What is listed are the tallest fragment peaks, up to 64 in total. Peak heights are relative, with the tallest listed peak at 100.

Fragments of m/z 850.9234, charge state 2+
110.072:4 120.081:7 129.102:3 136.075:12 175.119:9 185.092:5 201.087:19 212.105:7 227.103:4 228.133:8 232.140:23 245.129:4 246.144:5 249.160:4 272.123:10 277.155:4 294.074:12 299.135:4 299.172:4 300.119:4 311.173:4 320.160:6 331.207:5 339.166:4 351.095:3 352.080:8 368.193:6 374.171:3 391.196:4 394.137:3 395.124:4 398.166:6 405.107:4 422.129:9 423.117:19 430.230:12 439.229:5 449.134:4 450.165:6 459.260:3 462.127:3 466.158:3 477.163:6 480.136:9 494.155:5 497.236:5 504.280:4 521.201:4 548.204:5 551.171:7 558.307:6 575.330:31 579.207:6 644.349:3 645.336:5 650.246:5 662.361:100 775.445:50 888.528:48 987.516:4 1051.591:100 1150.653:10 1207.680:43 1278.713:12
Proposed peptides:
  AC[+47.9847]AEAGVYLISPFVGR, probable
Formula: C75H117N19O24S | Monoisotopic mass: 1699.8240 Da | Cleavages seen: 12 of 15 | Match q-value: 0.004 | Observed mass: 1699.832 Da
Fragment matches:
175.119 y1 +R
232.140 y2 +G
331.207 y3 +V
575.330 y5 +PF
662.361 y6 +S
775.445 y7 +I
888.528 y8 +L
1051.591 y9 +Y
1150.653 y10 +V
1207.680 y11 +G
1278.713 y12 +A
294.074 b3 +AC[+47.9847]A
423.117 b4 +E
494.155 b5 +A
551.171 b6 +G
650.246 b7 +V
558.307 y5-17
644.349 y6-18
645.336 y6-17
405.107 b4-18
395.124 a4
466.158 a5
185.092 internal-SP
201.087 internal-AE
228.133 internal-AGV
245.129 internal-PF
249.160 internal-YL-28
272.123 internal-AEA
277.155 internal-YL
320.160 internal-GVY
352.080 internal-C[+47.9847]AE
391.196 internal-AGVY
120.081 immonium F
136.075 immonium Y

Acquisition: The peptides result from digestion with trypsin. These are HCD spectra acquired on Q Exactive.